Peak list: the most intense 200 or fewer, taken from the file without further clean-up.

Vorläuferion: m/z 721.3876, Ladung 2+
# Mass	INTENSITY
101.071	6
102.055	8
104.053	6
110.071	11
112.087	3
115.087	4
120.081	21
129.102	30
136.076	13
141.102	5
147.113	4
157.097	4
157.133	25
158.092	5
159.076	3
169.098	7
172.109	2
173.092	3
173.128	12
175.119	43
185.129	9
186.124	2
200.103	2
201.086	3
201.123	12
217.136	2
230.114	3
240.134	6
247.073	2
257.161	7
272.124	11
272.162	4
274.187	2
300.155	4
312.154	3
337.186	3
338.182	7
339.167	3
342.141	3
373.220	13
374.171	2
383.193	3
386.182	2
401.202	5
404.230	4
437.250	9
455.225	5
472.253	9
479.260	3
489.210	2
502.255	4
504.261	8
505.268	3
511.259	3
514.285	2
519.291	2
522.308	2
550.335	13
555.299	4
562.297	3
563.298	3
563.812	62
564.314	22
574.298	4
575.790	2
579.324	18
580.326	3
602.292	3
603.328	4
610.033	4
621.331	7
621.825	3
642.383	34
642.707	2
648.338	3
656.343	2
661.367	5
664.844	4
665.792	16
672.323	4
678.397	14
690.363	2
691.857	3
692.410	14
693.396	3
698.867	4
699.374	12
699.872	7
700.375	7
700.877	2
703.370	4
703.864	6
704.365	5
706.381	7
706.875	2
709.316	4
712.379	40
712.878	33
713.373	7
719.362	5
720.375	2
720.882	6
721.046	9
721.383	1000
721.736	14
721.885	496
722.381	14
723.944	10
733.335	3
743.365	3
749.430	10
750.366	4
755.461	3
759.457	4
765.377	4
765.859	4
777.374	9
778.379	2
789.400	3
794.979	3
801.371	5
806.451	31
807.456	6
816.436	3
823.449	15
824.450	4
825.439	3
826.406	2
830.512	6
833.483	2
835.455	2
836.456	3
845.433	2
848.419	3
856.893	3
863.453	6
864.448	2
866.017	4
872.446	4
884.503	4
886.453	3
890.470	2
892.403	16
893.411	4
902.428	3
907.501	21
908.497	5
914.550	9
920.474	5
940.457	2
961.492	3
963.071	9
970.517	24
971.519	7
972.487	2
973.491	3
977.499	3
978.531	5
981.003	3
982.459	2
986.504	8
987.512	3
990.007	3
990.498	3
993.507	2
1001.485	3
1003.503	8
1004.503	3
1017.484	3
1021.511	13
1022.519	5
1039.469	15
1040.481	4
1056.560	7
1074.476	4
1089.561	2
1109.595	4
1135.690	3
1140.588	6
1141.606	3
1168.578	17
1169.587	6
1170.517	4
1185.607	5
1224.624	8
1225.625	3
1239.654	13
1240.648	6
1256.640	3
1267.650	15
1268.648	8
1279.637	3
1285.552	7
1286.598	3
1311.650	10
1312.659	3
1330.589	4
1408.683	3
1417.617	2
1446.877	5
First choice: LSDRFMLGTFVR (confidence 0.99)
PTMs: none | Elemental formula: C65H104N18O17S | Error: +4.1 ppm | Backbone bonds with an ion: 11 of 11 | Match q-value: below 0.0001 | Taxon: Akkermansia muciniphila | Observed mass: 1440.761 Da
Fragment assignments: 721.383 prec(2+), 721.885 prec(2+) iso1, 563.812 y9(2+), 175.119 y1, 712.379 prec-H2O(2+), 712.878 prec-H2O(2+) iso1, 970.517 y8, 564.314 y9(2+) iso1, 120.081 imm F, 579.324 y5, 1168.578 b10, 823.449 y7, 1267.650 b11, 722.381 prec(2+) iso2, 692.410 y6, 1021.511 b9, 1239.654 a11, 201.123 b2, 173.128 a2, 1311.650 y11-NH3, 472.253 b4, 1268.648 b11 iso1, 1224.624 y10-NH3, 1003.503 b9-H2O, 713.373 prec-H2O(2+) iso2, 971.519 y8 iso1, 621.331 y10(2+), 257.161 y2-NH3, 1140.588 a10, 1240.648 a11 iso1, 104.053 imm M, 1169.587 b10 iso1, 863.453 b7, 455.225 b4-NH3, 158.092 y1-NH3, 920.474 b8, 1022.519 b9 iso1, 272.162 int. LGT, 750.366 b6, 824.450 y7 iso1, 502.255 b9-H2O(2+), 555.299 y9-NH3(2+), 664.844 y11(2+), 1109.595 y9-NH3, 404.230 y3-NH3, 1312.659 y11-NH3 iso1, 1225.625 y10-NH3 iso1, 602.292 b5-NH3, 112.087 imm R-NH3, 733.335 b6-NH3, 1004.503 b9-H2O iso1, 159.076 int. GT, 580.326 y5 iso1, 511.259 b9(2+), 562.297 y5-NH3, 835.455 a7, 274.187 y2, 575.790 b10-H2O(2+), 522.308 y4, 845.433 b7-H2O
Likely also present: AIDTLKLEGDEATGAQIVYR [z=3] - 185.129 b2, 300.155 b3, 338.182 y2, 401.202 b4, 437.250 y3, 514.285 b5, 550.335 y4, 642.383 b6, 678.397 y5, 749.430 y6, 755.461 b7, 806.451 y7, 884.503 b8, 907.501 y8, 978.531 y9, 1056.560 b10, 1185.607 b11, 1256.640 b12

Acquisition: organism=Akkermansia muciniphila ATCC BAA-835. The sample: strain: MucT (ATCC BAA-835); material: cells; medium: basal medium; treatment: vehicle control; time: 21 h. Protease for the digest: trypsin. Data were collected with HCD fragmentation on Orbitrap Exploris 480.